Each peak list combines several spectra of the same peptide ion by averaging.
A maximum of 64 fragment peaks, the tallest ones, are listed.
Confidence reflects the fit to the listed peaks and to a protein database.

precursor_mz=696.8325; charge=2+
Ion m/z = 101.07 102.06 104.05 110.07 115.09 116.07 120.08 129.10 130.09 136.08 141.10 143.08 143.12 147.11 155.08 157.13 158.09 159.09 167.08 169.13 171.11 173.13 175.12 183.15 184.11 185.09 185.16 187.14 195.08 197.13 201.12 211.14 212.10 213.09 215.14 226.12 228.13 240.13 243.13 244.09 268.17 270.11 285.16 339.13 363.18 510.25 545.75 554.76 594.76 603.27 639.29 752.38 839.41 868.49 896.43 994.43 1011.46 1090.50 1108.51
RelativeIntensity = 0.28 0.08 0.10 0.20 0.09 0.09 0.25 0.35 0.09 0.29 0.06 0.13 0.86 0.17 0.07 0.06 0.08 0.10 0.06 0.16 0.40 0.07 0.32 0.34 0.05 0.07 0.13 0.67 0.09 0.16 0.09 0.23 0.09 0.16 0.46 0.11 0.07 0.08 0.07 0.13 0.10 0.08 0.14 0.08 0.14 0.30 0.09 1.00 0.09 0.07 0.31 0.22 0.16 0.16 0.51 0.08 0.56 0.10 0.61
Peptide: GINPN[Deamidated]GSIEFGMR (very high)
PTMs: deamidation on N5
Chemical formula: C59H93N17O20S
Monoisotopic mass: 1391.6503 Da
Matched intensity: 62%
Bonds covered: 10 of 12
Protein match: Cyclic di-GMP-binding protein (bcsB, P37652)
Organism: Escherichia coli
Order not shown by the fragments: G1-I2, G11-M12
Labelled peaks:
* 102.06 = E immonium
* 104.05 = M immonium
* 120.08 = F immonium
* 143.12 = a2
* 158.09 = y1-NH3
* 171.11 = b2
* 173.13 = int(SI-CO)
* 175.12 = y1
* 184.11 = int(NP-CO)
* 185.09 = int(PN[Deamidated]-CO)
* 201.12 = int(SI)
* 212.10 = int(NP)
* 213.09 = int(PN[Deamidated])
* 215.14 = int(IE-CO)
* 228.13 = int(IN)
* 243.13 = int(IE)
* 270.11 = int(PN[Deamidated]G)
* 285.16 = b3
* 363.18 = y3
* 510.25 = y4
* 545.75 = y10-H2O(2+)
* 554.76 = y10(2+)
* 603.27 = y11-NH3(2+)
* 639.29 = y5
* 752.38 = y6
* 839.41 = y7
* 896.43 = y8
* 994.43 = y9-NH3
* 1011.46 = y9
* 1090.50 = y10-H2O
* 1108.51 = y10

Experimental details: The sample originates from Escherichia coli. Fragmentation by HCD.